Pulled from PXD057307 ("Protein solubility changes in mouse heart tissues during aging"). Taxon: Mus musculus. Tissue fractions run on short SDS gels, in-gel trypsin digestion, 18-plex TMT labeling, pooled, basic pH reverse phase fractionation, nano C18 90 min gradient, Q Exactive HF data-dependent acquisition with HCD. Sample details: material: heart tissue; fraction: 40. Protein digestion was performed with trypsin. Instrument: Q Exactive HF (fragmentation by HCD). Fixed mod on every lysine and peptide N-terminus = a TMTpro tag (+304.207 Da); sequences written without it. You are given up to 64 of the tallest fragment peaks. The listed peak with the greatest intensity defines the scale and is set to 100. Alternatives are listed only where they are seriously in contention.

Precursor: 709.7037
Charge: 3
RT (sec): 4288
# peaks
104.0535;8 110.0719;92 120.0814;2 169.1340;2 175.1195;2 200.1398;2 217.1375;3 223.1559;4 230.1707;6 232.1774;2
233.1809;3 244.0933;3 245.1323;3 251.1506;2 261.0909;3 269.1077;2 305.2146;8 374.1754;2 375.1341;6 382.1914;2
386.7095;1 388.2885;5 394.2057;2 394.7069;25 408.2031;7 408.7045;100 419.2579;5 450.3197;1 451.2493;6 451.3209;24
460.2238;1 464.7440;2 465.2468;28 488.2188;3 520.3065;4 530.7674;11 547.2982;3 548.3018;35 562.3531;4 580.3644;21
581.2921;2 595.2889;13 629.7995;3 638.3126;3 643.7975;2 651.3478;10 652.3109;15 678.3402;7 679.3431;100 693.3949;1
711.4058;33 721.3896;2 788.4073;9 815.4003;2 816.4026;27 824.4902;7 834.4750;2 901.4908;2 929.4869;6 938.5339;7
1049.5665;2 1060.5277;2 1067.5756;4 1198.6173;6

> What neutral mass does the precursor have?
Subtract 1.00728 from the m/z and multiply the result by 3: 2126.089 Da.

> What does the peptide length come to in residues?
12 residues in total.

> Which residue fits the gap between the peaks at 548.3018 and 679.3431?
Gap of 131.0413 observed, consistent with residue mass 131.0405 for methionine (M).

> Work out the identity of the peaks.
104.0535: immonium M
110.0719: immonium H
217.1375: IM-CO internal
223.1559: HI-CO internal
244.0933: EN internal
245.1323: IM internal
251.1506: HI internal
261.0909: EM internal
269.1077: MH internal
305.2146: intact tag
374.1754: IME internal
375.1341: MEN internal
382.1914: MHI internal
408.7045: b_4(2+)
419.2579: b_1
451.3209: y_1
465.2468: b_5(2+)
488.2188: IMEN internal
520.3065: a_2
530.7674: b_6(2+)
548.3018: b_2
562.3531: y_2-H2O
580.3644: y_2
595.2889: b_7(2+)
643.7975: b_8-NH3(2+)
651.3478: a_3
652.3109: b_8(2+)
679.3431: b_3
693.3949: y_3-H2O
711.4058: y_3
788.4073: a_4
816.4026: b_4
824.4902: y_4
901.4908: a_5
929.4869: b_5
938.5339: y_5
1049.5665: y_6-H2O
1060.5277: b_6
1067.5756: y_6
1198.6173: y_7

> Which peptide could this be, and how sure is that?
NEMHIMENIMEK
Match confidence: near certain, 99%
Runners-up: none

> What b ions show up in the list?
b1, b2, b3, b4, b5, b6, b7 and b8.

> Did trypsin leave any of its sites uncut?
None present.

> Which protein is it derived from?
Coiled-coil domain-containing protein 141 (Ccdc141, E9Q8Q6), residues 644 to 655.